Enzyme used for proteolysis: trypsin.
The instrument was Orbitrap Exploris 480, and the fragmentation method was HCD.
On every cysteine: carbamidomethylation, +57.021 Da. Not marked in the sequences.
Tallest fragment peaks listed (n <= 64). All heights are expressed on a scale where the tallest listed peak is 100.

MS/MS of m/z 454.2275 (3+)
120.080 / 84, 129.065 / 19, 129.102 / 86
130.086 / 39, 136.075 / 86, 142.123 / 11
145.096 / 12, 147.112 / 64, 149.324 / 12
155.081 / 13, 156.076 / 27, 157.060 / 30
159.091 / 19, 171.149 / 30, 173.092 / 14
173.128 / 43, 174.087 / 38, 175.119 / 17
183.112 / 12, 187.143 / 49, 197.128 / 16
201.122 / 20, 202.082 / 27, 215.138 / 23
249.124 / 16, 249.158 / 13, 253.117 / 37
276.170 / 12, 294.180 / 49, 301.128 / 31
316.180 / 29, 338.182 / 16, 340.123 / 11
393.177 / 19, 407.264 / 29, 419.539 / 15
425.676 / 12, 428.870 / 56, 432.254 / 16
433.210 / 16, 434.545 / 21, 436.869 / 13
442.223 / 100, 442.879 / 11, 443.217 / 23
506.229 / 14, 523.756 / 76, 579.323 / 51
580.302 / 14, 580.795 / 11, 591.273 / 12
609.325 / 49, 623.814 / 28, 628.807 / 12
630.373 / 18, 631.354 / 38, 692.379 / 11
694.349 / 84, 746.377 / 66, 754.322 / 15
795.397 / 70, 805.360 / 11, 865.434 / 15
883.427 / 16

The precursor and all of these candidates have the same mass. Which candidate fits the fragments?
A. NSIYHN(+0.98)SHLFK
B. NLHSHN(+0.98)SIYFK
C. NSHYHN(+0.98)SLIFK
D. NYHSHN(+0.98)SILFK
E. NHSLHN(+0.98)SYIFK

Final answer: A, NSIYHN(+0.98)SHLFK.

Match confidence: confident
What each peak is:
120.080: imm F
129.102: y1-H2O
130.086: y1-NH3
136.075: imm Y
147.112: y1
173.128: int. SI-CO
174.087: a2
183.112: int. SI-H2O
201.122: int. SI
202.082: b2
276.170: y2-H2O
294.180: y2
301.128: int. YH
316.180: y5^2
338.182: int. SHL
340.123: int. HN(+0.98)S
407.264: y3
442.223: y7^2
523.756: y8^2
580.302: y9^2
623.814: y10^2
631.354: y5
746.377: y6
865.434: y7-H2O
883.427: y7